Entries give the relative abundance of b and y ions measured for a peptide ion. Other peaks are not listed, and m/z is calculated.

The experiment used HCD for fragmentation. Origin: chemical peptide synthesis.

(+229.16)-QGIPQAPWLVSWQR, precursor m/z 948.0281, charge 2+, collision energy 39
175.119 <130> y1
303.178 <30> y2
358.229 <330> b1
415.250 <999> b2
489.257 <40> y3
528.334 <619> b3
576.289 <80> y4
625.387 <10> b4
675.357 <40> y5
753.446 <110> b5
788.441 <30> y6
824.483 <140> b6
974.521 <20> y7
1071.573 <130> y8
1107.615 <20> b8
1142.611 <50> y9
1270.669 <20> y10
1367.722 <340> y11
1480.806 <10> y12
1537.827 <30> y13

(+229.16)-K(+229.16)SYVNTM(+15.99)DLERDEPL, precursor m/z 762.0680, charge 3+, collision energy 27
229.155 <999> y2
419.265 <500> b3²⁺
468.800 <500> b4²⁺
525.821 <500> b5²⁺
707.376 <999> b8²⁺
871.452 <500> y7
1028.525 <500> b13²⁺

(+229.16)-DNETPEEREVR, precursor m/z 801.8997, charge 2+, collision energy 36
175.119 <549> y1
274.187 <649> y2
345.197 <370> b1
403.230 <150> y3
459.240 <150> b2
559.331 <160> y4
588.283 <300> b3
600.788 <120> b8²⁺
629.805 <999> y10²⁺
665.310 <170> b9²⁺
688.374 <160> y5
689.330 <260> b4
714.844 <130> b10²⁺
914.469 <140> y7
915.426 <290> b6
1044.468 <180> b7

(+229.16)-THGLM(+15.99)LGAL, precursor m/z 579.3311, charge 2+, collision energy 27
132.102 <20> y1
203.139 <40> y2
260.160 <20> y3
319.695 <80> b4²⁺
373.245 <50> y4
393.212 <579> b5²⁺
449.755 <300> b6²⁺
468.277 <50> b2
478.265 <999> b7²⁺
513.784 <769> b8²⁺
520.280 <20> y5
525.298 <20> b3
638.382 <80> b4
785.418 <70> b5
898.502 <20> b6
955.523 <10> b7

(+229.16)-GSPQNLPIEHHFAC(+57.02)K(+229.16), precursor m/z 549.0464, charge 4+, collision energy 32
374.224 <200> b2
376.276 <50> y1
446.239 <60> y5²⁺
456.575 <130> y9³⁺
514.768 <110> y6²⁺
536.306 <60> y2
579.290 <80> y7²⁺
599.335 <240> b4
607.344 <120> y3
635.832 <100> y8²⁺
636.331 <70> y14³⁺
684.358 <999> y9²⁺
713.378 <440> b5
740.900 <50> y10²⁺
754.412 <150> y4
797.922 <50> y11²⁺
826.462 <50> b6
891.471 <110> y5
1028.530 <20> y6

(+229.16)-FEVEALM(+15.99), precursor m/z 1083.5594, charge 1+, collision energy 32
166.053 <30> y1
279.137 <20> y2
377.239 <140> b1
506.281 <549> b2
605.350 <370> b3
734.392 <909> b4
805.429 <999> b5
918.513 <559> b6

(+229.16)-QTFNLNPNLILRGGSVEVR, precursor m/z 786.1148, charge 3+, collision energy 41
120.081 <140> F immonium
175.119 <669> y1
274.187 <999> y2
358.229 <340> b1
459.276 <220> b2
606.345 <200> b3
646.352 <40> y6
703.373 <210> y7
705.415 <110> y13²⁺
720.388 <450> b4
762.436 <50> y14²⁺
818.978 <50> y15²⁺
827.486 <30> b12²⁺
833.472 <140> b5
876.000 <30> y16²⁺
928.023 <50> b15²⁺
947.515 <240> b6
949.534 <60> y17²⁺
1000.058 <80> y18²⁺
1042.078 <50> b17²⁺
1091.613 <40> b18²⁺